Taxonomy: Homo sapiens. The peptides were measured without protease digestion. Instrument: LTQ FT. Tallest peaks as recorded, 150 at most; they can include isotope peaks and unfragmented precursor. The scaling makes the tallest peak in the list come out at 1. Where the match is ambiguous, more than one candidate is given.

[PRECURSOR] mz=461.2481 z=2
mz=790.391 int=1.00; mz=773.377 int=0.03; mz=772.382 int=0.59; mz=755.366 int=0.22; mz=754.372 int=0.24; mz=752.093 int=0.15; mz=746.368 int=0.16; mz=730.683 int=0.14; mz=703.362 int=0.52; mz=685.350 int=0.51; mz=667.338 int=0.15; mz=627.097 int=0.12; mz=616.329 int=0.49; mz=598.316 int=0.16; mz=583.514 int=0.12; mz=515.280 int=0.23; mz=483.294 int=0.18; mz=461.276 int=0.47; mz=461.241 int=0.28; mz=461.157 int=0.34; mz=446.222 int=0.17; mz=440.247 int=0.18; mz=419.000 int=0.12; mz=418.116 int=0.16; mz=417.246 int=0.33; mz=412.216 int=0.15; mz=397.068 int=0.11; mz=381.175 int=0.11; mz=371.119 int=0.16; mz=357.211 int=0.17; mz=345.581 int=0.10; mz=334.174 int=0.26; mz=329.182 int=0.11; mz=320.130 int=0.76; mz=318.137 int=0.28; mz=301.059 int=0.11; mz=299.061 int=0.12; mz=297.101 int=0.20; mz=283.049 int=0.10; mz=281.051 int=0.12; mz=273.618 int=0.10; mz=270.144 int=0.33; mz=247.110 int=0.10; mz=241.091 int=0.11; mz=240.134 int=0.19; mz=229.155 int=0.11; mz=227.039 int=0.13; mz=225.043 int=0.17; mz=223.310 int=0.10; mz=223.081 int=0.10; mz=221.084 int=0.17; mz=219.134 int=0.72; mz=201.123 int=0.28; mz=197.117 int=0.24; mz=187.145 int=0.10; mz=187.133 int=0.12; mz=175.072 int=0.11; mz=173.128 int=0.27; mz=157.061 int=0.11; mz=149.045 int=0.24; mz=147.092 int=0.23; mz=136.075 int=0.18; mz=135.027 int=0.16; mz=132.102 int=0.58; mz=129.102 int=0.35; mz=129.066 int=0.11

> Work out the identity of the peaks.
132.102 → y1
219.134 → y2
357.211 → b3
515.280 → b5
616.329 → b6
703.362 → b7
790.391 → b8
201.123 → y2-H2O
446.222 → y5-H2O
240.134 → b2-H2O
440.247 → b4-H2O
598.316 → b6-H2O
685.350 → b7-H2O
772.382 → b8-H2O
157.061 → internal-SS-H2O
175.072 → internal-SS

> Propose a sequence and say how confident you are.
#1 KEVTGTSSL (99%)